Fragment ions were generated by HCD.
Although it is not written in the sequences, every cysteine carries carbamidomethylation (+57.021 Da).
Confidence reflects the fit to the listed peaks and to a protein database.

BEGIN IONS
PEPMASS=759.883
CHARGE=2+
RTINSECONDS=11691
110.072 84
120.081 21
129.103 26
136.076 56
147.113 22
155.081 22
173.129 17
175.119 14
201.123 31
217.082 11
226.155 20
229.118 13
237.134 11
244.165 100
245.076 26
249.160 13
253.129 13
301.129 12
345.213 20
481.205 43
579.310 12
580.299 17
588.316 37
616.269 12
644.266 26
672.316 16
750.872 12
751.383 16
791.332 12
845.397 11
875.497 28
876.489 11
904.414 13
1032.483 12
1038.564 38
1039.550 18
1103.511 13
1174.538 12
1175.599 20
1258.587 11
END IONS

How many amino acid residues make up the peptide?
A total of 13 residues.

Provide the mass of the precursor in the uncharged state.
The neutral mass is 1517.751 Da, from (m/z − 1.00728) × 2.

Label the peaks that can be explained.
147.113  y1
244.165  y2
345.213  y3
875.497  y8
1038.564  y9
1175.599  y10
588.316  y10^2
245.076  b2
481.205  b4
644.266  b5
791.332  b6
904.414  b7
1032.483  b8
1103.511  b9
1174.538  b10
129.103  y1-H2O
226.155  y2-H2O
579.310  y10-H2O^2
1258.587  b11-NH3
217.082  a2
616.269  a5
750.872  parent-H2O^2
751.383  parent-NH3^2
201.123  internal EV-CO
229.118  internal EV
237.134  internal VH
301.129  internal HY
110.072  Imm-H
120.081  Imm-F
136.076  Imm-Y

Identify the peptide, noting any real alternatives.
{"DEVHYFLQAATPK": "99%"}

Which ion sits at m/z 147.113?
The peak at m/z 147.113 belongs to y1, i.e. the last residue (K), charge 1+.

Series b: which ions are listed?
b2, b4, b5, b6, b7, b8, b9 and b10.

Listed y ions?
y1, y2, y3, y8, y9 and y10.